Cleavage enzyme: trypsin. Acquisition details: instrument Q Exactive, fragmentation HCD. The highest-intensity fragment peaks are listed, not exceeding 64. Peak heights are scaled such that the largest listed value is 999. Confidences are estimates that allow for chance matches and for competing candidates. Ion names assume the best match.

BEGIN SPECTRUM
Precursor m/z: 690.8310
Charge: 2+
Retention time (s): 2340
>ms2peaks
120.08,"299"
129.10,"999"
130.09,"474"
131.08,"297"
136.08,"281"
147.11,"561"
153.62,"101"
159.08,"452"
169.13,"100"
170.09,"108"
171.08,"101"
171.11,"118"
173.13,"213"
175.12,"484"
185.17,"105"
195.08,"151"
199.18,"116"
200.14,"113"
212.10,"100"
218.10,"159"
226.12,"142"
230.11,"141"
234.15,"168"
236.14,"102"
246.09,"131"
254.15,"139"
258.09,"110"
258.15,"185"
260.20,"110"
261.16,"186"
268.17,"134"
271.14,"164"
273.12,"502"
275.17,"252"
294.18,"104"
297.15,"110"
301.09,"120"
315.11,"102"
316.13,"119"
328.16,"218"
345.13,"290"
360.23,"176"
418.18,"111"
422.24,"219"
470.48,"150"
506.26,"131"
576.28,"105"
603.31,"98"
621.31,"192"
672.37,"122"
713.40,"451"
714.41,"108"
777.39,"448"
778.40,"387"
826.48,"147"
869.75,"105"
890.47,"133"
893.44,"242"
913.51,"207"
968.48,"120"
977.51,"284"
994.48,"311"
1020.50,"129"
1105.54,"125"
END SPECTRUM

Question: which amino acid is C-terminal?
The residue is lysine (K).

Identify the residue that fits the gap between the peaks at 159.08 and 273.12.
The difference is 114.04, which corresponds to asparagine (N), residue mass 114.04.

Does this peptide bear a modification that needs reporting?
Yes. Reportable: oxidation on M10.

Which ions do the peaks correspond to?
y1 (147.11), y2 (261.16), y3 (360.23), y5 (621.31), y7 (777.39), y8 (890.47), y9 (977.51), b2 (159.08), b3 (273.12), y1-H2O (129.10), y1-NH3 (130.09), y7-CH4SO (713.40), y8-CH4SO (826.48), y9-CH4SO (913.51), a2 (131.08), internal-SIG (258.15), internal-GVN (271.14), internal-GVNM(ox) (418.18)

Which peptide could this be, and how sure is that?
#1 SANMSIGVNM(ox)VNK - 99%

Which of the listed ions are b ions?
b2 and b3.

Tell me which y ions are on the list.
y1, y2, y3, y5, y7, y8 and y9.

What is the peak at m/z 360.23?
The annotation at m/z 360.23 is y3, which stands for the last 3 residues (VNK), charge 1+.